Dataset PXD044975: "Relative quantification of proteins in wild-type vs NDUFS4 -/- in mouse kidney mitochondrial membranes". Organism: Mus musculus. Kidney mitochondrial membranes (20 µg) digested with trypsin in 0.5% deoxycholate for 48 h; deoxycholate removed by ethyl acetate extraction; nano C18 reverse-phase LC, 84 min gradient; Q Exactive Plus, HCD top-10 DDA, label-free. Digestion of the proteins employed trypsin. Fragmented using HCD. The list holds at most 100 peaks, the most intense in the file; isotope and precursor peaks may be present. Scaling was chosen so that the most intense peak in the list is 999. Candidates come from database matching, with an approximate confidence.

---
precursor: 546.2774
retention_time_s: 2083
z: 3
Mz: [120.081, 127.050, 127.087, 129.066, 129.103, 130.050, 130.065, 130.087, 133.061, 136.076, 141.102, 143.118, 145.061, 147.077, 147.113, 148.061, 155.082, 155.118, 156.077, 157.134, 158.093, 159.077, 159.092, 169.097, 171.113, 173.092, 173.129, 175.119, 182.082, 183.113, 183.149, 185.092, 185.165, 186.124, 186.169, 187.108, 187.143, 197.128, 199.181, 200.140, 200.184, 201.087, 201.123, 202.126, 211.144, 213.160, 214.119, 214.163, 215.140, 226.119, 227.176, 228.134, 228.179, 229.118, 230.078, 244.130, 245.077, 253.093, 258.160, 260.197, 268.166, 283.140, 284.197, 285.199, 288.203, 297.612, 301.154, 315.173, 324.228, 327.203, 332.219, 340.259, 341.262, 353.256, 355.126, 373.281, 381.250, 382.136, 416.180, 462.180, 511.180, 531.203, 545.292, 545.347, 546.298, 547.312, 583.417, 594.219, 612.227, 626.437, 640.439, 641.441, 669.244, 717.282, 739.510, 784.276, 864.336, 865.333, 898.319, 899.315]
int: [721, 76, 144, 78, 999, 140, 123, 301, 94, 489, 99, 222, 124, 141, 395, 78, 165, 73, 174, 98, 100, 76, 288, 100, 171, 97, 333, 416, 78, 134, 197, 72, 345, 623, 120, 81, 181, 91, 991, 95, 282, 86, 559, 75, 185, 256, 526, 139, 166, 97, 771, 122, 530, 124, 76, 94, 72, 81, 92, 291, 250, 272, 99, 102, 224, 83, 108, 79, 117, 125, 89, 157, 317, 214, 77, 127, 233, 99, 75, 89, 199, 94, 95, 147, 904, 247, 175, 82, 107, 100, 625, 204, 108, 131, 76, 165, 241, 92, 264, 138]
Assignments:
147.11	y1 +K
260.20	y2 +I
373.28	y3 +I
187.14	y3^2
583.42	y5 +PL
640.44	y6 +G
739.51	y7 +V
253.09	b2 +HN(deam)
127.05	b2^2
382.14	b3 +E
511.18	b4 +E
612.23	b5 +T
669.24	b6 +G
784.28	b7 +D
898.32	b8 +N
129.10	y1-H2O
130.09	y1-NH3
594.22	b5-H2O
297.61	b5-H2O^2
641.44	y6 iso1
899.32	b8 iso1
Plausible peptides:
1. HN(deam)EETGDNVGPLIIK | 98%
PTMs: deamidation on N2; Chemical formula: C70H113N19O26; Mass error: -0.0 ppm; Cleavages seen: 12 of 14